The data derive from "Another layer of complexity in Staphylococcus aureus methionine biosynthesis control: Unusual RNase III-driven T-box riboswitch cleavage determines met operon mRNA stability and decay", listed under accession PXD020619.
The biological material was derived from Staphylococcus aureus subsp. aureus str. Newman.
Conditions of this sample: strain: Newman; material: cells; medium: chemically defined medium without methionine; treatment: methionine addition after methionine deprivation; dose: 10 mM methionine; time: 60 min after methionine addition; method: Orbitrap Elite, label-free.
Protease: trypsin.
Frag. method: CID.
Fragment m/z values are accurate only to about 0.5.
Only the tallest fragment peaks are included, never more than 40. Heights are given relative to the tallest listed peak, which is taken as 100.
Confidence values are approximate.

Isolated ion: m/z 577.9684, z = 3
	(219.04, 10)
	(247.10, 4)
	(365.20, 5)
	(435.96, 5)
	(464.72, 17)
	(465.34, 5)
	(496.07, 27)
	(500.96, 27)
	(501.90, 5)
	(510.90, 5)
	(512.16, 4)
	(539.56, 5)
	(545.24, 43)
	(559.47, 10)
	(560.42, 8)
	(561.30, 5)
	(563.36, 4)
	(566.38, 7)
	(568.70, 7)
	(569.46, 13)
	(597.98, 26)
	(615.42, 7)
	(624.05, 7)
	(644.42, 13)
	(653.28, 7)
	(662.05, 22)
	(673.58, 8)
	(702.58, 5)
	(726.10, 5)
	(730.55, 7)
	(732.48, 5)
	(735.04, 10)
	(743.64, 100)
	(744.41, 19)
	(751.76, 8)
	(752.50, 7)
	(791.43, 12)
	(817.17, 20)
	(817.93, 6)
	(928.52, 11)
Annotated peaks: 615.42: y5; 730.55: y6 +D; 500.96: y8++ +NR; 597.98: y9++ +H(cam); 662.05: y10++ +Q; 743.64: y11++ +Y; 496.07: y11+++; 817.17: y12++ +F; 545.24: y12+++; 247.10: b2 +VF; 732.48: b5 +YQH(cam); 559.47: b8++ +NRD; 624.05: b9++ +E; 673.58: b10++ +V; 219.04: a2
Interpretation: VFYQH(cam)NRDEVIVR, 70%; none of these, 30%